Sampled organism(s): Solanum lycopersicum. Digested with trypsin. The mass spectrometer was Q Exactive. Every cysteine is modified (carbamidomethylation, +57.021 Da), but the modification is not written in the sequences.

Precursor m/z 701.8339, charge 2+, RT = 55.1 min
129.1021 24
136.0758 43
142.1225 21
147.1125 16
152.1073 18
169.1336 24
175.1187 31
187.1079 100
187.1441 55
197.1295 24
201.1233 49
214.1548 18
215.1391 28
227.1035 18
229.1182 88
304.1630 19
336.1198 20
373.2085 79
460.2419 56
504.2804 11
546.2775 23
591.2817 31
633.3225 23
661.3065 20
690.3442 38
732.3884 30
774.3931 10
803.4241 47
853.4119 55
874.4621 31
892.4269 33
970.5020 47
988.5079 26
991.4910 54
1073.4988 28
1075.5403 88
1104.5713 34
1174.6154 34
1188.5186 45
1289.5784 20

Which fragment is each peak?
147.1125	y(1)
373.2085	y(3)
460.2419	y(4)
591.2817	y(5)
690.3442	y(6)
853.4119	y(7)
1073.4988	y(9)
1188.5186	y(10)
1289.5784	y(11)
215.1391	b(2)
129.1021	y(1)-H2O
197.1295	b(2)-H2O
187.1441	a(2)
336.1198	internal DGY
136.0758	Y immonium

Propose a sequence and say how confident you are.
LTDGYYVMSPEK, 99%

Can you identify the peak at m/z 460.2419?
mz=460.2419; ion=y(4); description=the last 4 residues (SPEK), charge 1+